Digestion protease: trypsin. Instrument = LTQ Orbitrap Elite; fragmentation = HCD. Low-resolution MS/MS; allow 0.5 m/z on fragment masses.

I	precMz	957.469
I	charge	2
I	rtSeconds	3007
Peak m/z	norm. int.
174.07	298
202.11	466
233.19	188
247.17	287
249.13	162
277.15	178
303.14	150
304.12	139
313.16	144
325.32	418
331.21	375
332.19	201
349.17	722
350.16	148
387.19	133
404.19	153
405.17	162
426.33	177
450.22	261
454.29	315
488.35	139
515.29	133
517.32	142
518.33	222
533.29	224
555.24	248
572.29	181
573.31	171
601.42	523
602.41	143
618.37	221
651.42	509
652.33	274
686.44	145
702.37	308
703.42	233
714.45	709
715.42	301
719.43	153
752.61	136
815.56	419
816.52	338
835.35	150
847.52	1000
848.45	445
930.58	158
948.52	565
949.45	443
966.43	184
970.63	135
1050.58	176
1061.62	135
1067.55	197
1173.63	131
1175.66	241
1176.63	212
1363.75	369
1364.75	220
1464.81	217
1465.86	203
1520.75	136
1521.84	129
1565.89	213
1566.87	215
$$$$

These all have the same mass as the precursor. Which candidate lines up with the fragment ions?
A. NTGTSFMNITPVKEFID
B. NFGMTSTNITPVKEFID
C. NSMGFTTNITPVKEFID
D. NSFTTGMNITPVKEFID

Select D (NSFTTGMNITPVKEFID).

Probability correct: 99%
Labelled peaks:
* 174.07 = a2
* 202.11 = b2
* 247.17 = y2
* 331.21 = b3-H2O
* 349.17 = b3
* 350.16 = b3 iso1
* 450.22 = b4
* 533.29 = b5-H2O
* 651.42 = y5
* 652.33 = y5 iso1
* 835.35 = b8-H2O
* 847.52 = y7
* 848.45 = y7 iso1
* 930.58 = y8-H2O
* 966.43 = b9
* 1050.58 = b10-NH3
* 1061.62 = y9
* 1067.55 = b10
* 1175.66 = y10
* 1176.63 = y10 iso1
* 1363.75 = y12
* 1364.75 = y12 iso1
* 1464.81 = y13
* 1465.86 = y13 iso1
* 1520.75 = b14
* 1521.84 = b14 iso1
* 1565.89 = y14
* 1566.87 = y14 iso1